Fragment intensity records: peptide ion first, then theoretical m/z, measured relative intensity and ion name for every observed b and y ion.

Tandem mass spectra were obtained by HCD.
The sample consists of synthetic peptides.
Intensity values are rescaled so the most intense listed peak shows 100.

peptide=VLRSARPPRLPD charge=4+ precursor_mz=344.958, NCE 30
134.045	1	y1
231.098	8	y2
284.168	1	y7^3
293.184	2	b8^3
345.217	10	b9^3
347.698	3	y6^2
388.891	9	y10^3
426.586	100	y11^3
461.267	1	y8^2
504.783	8	y9^2
597.336	3	y5
694.388	6	y6

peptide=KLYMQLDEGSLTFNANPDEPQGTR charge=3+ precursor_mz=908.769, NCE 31
175.119	10	y1
242.186	3	b2
276.167	2	y2
279.653	1	y5^2
333.188	7	y3
405.250	5	b3
450.215	20	y8^2
461.247	3	y4
511.255	2	b8^2
536.290	5	b4
558.299	58	y5
583.282	3	b10^2
664.349	3	b5
687.342	44	y6
690.347	6	b12^2
777.433	9	b6
802.369	12	y7
856.422	5	b15^2
892.460	10	b7
899.422	100	y8
1013.465	31	y9
1019.483	1	b18^2
1021.502	7	b8
1078.524	3	b9
1165.556	14	b10
1198.545	15	y11
1278.640	10	b11
1345.613	6	y12
1379.688	7	b12
1446.661	3	y13
1526.756	2	b13
1711.836	2	b15

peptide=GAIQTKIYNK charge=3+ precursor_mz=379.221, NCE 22
129.066	13	b2
147.113	2	y1
212.613	1	y3^2
242.150	8	b3
261.156	2	y2
269.155	1	y4^2
300.179	1	b6^2
333.203	1	y5^2
356.721	1	b7^2
370.208	1	b4
383.727	8	y6^2
424.219	5	y3
447.756	24	y7^2
504.298	100	y8^2
537.303	5	y4
539.816	3	y9^2
599.351	1	b6
665.398	2	y5
766.446	9	y6
894.504	1	y7

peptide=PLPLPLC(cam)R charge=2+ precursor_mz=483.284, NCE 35
175.119	16	y1
211.144	54	b2
273.147	11	y4^2
378.215	13	y6^2
545.286	69	y4
658.370	8	y5
755.423	100	y6
868.507	7	y7

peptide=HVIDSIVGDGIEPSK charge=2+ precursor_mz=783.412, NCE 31
147.113	8	y1
234.145	13	y2
237.135	100	b2
331.198	76	y3
350.219	15	b3
382.719	1	b7^2
411.229	3	b8^2
460.240	14	y4
465.246	14	b4
497.254	1	b10^2
552.278	10	b5
573.324	2	y5
630.346	28	y6
665.362	11	b6
710.359	1	b14^2
745.373	5	y7
764.430	12	b7
802.394	23	y8
821.452	2	b8
901.463	16	y9
936.479	7	b9
993.500	10	b10
1014.547	5	y10
1101.579	12	y11
1106.584	6	b11
1216.606	15	y12
1235.627	11	b12
1329.690	47	y13
1428.758	9	y14

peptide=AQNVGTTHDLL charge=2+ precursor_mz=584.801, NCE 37
132.102	7	y1
200.103	100	b2
314.146	46	b3
413.214	5	b4
497.272	37	y4
598.320	19	y5
699.367	7	y6
756.389	36	y7
855.457	11	y8
924.417	3	b9
969.500	21	y9